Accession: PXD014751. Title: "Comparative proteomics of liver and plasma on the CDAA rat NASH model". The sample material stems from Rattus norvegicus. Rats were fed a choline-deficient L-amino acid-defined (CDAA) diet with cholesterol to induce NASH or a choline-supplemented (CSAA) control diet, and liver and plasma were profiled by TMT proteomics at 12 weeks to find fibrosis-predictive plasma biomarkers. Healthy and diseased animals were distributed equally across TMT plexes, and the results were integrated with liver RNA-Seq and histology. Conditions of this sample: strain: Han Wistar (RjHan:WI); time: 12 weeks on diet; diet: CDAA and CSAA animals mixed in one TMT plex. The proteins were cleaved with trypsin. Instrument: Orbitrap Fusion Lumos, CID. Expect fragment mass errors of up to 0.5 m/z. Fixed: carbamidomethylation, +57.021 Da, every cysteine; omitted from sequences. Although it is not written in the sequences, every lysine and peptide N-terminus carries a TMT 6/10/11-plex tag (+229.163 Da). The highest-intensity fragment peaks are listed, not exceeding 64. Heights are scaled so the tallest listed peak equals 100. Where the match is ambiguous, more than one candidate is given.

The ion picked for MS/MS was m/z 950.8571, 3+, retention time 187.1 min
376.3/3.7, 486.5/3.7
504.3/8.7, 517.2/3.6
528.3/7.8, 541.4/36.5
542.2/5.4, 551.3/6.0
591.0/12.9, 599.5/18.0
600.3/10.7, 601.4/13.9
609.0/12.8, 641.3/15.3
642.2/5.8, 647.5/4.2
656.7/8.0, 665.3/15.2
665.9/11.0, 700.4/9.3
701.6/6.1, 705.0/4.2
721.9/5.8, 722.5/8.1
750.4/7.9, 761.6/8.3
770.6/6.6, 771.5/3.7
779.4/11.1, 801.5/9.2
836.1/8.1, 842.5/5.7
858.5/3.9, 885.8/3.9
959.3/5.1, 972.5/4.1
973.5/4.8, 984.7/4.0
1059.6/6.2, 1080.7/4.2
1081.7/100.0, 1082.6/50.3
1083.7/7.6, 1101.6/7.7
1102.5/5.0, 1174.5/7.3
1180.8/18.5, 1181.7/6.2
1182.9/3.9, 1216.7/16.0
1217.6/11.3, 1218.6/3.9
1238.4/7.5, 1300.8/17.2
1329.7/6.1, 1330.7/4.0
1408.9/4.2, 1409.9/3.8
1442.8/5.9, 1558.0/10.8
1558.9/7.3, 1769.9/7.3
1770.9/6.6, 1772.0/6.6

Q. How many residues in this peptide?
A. 23 residues.

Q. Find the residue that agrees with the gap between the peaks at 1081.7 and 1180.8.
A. Spacing 99.1 -> valine (V), residue mass 99.1.

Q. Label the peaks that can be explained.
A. y1 at 376.3 | y2 at 504.3 | y3 at 641.3 | y7 at 1081.7 | y7++ at 541.4 | y8 at 1180.8 | y8++ at 591.0 | y9++ at 647.5 | y10 at 1408.9 | y10++ at 705.0 | y11++ at 761.6 | b4 at 528.3 | b5 at 599.5 | b6 at 700.4 | b7 at 801.5 | b8 at 858.5 | b9 at 972.5 | b10 at 1101.6 | b11 at 1216.7 | b11++ at 609.0 | b12 at 1329.7 | b13 at 1442.8 | b13++ at 721.9 | b14 at 1558.0 | b14++ at 779.4 | b15++ at 836.1 | b16 at 1769.9 | b16++ at 885.8 | b21++ at 1174.5 | b12-H2O++ at 656.7 | b14-H2O++ at 770.6 | y15+++ or b12++ at 665.3 | y3 iso1 at 642.2 | y7 iso1 at 1082.6 | b10 iso1 at 1102.5 | y8 iso1 at 1181.7 | b11 iso1 at 1217.6 | b12 iso1 at 1330.7 | y10 iso1 at 1409.9 | b14 iso1 at 1558.9 | b16 iso1 at 1770.9

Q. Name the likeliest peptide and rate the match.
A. AGGLATTGNEDILDIVPTEIHQK [almost certain, 99%]

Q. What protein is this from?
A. Fructose-1,6-bisphosphatase 1 (Fbp1, P19112), residues 292 to 314.

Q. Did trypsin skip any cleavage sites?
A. There are none.